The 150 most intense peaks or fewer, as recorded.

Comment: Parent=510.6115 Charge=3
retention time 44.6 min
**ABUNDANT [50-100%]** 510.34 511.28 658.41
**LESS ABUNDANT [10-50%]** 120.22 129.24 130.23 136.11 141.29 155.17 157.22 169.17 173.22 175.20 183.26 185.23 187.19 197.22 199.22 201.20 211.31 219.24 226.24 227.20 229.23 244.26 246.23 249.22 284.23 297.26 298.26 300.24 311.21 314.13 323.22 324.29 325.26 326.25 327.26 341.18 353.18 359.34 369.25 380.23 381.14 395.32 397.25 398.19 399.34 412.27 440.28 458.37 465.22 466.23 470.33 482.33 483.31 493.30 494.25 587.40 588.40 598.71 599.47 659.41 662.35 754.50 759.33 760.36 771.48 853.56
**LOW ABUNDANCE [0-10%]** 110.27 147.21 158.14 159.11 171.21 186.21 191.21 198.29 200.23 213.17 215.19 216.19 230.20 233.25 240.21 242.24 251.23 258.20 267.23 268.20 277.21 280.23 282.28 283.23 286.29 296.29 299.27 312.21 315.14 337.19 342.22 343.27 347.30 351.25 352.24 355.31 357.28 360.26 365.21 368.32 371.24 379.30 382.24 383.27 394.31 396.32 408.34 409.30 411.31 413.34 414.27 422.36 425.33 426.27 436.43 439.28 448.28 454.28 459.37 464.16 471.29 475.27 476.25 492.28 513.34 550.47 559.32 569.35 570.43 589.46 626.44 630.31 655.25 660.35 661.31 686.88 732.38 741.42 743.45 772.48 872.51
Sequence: N(+0.98)KVTDAEIAEVLAR (confidence 0.98)
Molecular formula: C65H112N18O24; Theoretical neutral mass: 1528.8097 Da; Error: +1.9 ppm; Matched intensity: 20%; Backbone bonds with an ion: 10 of 13; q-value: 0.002; Protein's organism: Escherichia coli; Residues whose order the peaks leave open: N1-K2, V3-D5
Fragment annotation: [(175.20, "y1"), (216.19, "a2"), (244.26, "b2"), (246.23, "y2"), (325.26, "b3-18"), (359.34, "y3"), (360.26, "y3 iso1"), (380.23, "b7(2+)"), (426.27, "b4-18"), (458.37, "y4"), (459.37, "y4 iso1"), (559.32, "b5"), (587.40, "y5"), (588.40, "y5 iso1"), (630.31, "b6"), (658.41, "y6"), (659.41, "y6 iso1"), (759.33, "b7"), (760.36, "b7 iso1"), (771.48, "y7"), (772.48, "y7 iso1"), (872.51, "b8")]

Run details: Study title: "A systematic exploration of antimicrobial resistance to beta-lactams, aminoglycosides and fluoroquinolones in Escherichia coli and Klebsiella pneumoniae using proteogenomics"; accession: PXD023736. Taxon: Escherichia coli. Proteins were cut into peptides with trypsin. Spectra were acquired by HCD fragmentation; the instrument was Orbitrap Fusion Lumos. Expect fragment mass errors of up to 0.5 m/z.